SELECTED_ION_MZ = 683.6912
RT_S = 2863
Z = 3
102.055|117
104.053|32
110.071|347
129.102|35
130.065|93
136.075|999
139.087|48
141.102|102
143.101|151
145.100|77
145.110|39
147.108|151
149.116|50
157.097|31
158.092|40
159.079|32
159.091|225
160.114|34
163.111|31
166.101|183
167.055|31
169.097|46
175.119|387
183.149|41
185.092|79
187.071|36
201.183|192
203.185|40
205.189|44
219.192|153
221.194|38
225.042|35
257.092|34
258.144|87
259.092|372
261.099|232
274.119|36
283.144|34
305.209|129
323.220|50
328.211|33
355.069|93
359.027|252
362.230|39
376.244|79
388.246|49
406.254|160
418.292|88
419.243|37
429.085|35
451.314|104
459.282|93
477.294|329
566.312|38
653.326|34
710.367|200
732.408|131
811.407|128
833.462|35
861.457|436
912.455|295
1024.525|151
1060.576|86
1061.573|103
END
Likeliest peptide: [iTRAQ8plex]-TAPTGEYLTTGSFMIR, secure, 99%
Mods: an iTRAQ 8-plex tag on the N-terminus
Chemical formula: C84[13C]7H145N22[15N]O28S
Precursor error: -1.8 ppm
Explained intensity: 49%
Cleavages seen: 11 of 15
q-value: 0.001
Measured neutral mass: 2048.052 Da
Stretches of unproven order: P3-G5, G11-S12, M14-I15
Peak identities:
y1+: 175.119
y3+: 419.243
y4+: 566.312
y6+: 710.367
y7+: 811.407
y8+: 912.455
b1+: 406.254
b2+: 477.294
b5+: 732.408
b6+: 861.457
b7+: 1024.525
y1-NH3+: 158.092
b2-H2O+: 459.282
a6+: 833.462
int AP-CO: 141.102
int AP: 169.097
int GE: 187.071
immonium E: 102.055
immonium M: 104.053
immonium Y: 136.075
intact tag: 305.209

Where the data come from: Digestion protease: trypsin. Mass spectrometer: Q Exactive.